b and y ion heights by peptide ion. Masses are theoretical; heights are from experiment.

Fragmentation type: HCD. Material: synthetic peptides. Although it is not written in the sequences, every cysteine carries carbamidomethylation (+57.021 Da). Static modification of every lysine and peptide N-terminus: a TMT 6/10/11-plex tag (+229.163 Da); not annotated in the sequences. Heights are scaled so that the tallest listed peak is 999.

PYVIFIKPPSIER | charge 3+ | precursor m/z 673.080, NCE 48
175.1190 999 y_1
301.1689 40 y_5++
304.1616 80 y_2
490.2863 539 b_2
504.2776 60 y_4
589.3547 460 b_3
601.3304 110 y_5
660.4282 90 b_7++
698.3832 350 y_6
702.4388 290 b_4
849.5072 150 b_5
962.5912 50 b_6
1055.6411 40 y_7
1168.7251 30 y_8
1315.7936 60 y_9
1428.8776 30 y_10

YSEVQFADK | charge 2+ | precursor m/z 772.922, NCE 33
376.2757 999 y_1
393.2336 350 b_1
480.2656 120 b_2
491.3027 190 y_2
562.3398 190 y_3
609.3082 350 b_3
708.3766 260 b_4
709.4082 300 y_4
836.4351 290 b_5
837.4668 290 y_5
936.5352 120 y_6
983.5035 140 b_6
1054.5406 60 b_7
1065.5778 40 y_7
1152.6099 190 y_8
1169.5676 280 b_8

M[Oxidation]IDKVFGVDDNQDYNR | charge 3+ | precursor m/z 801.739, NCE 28
175.1190 250 y_1
289.1619 60 y_2
377.2056 130 b_1
452.2252 999 y_3
481.7909 100 b_4++
490.2897 40 b_2
531.3251 350 b_5++
567.2521 50 y_4
604.8593 300 b_6++
605.3166 270 b_3
633.3701 150 b_7++
682.9042 190 b_8++
740.4177 380 b_9++
797.9312 579 b_10++
809.3536 569 y_6
854.9526 60 b_11++
899.9497 539 y_13++
918.9819 20 b_12++
924.3806 290 y_7
957.4632 50 y_14++
976.4954 330 b_13++
1014.0052 110 y_15++
1039.4076 90 y_8
1058.0271 30 b_14++
1115.0486 50 b_15++
1138.4760 40 y_9
1195.4974 140 y_10
1342.5658 90 y_11

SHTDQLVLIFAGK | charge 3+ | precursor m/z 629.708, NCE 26
326.2050 30 y_4++
376.2757 60 y_1
382.7470 10 y_5++
399.7008 150 b_5++
433.2972 480 y_2
456.2429 450 b_6++
504.3343 380 y_3
505.7770 869 b_7++
562.3191 999 b_8++
618.8611 340 b_9++
651.4027 539 y_4
670.3358 20 b_4
692.3953 80 b_10++
727.9139 30 b_11++
764.4868 180 y_5
798.3943 10 b_5
877.5709 110 y_6
911.4784 30 b_6
976.6393 20 y_7
1010.5468 70 b_7
1123.6309 50 b_8
1236.7150 20 b_9

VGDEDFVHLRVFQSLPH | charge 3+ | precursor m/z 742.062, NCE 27
156.0768 190 y_1
253.1295 999 y_2
329.2386 30 b_1
366.2136 20 y_3
453.2456 20 y_4
501.2870 60 b_3
564.7798 20 b_8++
617.3462 10 y_10++
621.3218 10 b_9++
630.3297 10 b_4
699.3724 20 b_10++
728.3726 10 y_6
740.4146 80 y_12++
745.3566 90 b_5
748.9066 20 b_11++
822.4408 30 b_12++
862.4493 10 y_14++
886.4701 60 b_13++
892.4250 10 b_6
929.9861 240 b_14++
986.5281 639 b_15++
991.4934 20 b_7
1035.0546 30 b_16++

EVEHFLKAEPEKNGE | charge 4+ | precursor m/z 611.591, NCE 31
148.0604 20 y_1
205.0819 10 y_2
319.1248 10 y_3
359.2128 10 b_1
362.6950 490 b_4++
436.2292 230 b_5++
447.9359 270 b_7+++
451.7427 200 y_6++
458.2812 30 b_2
471.6149 240 b_8+++
492.7712 70 b_6++
514.6291 999 b_9+++
546.9800 40 b_10+++
573.9943 10 y_11+++
587.3238 220 b_3
589.9943 50 b_11+++
619.6805 30 y_12+++
676.3827 60 y_4
706.9188 30 b_8++
709.0802 50 b_12+++
724.3827 100 b_4
730.4115 130 y_9++
747.0945 20 b_13+++
766.1017 10 b_14+++
771.4401 150 b_9++
786.9535 170 y_10++
805.4253 20 y_5
860.4877 100 y_11++
884.4877 10 b_11++
902.4781 280 y_6
1031.5206 10 y_7
1102.5577 20 y_8

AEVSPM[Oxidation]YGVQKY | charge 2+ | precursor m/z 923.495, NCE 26
301.2073 200 b_1
430.2499 490 b_2
529.3184 669 b_3
539.3391 220 y_2
615.8231 140 y_8++
616.3503 999 b_4
667.3976 280 y_3
766.4661 120 y_4
823.4875 250 y_5
832.9578 689 b_11++
986.5508 170 y_6
1023.5018 120 b_7
1179.5917 90 b_9
1230.6390 619 y_8
1307.6503 130 b_10
1317.6710 529 y_9
1416.7395 220 y_10
1545.7821 160 y_11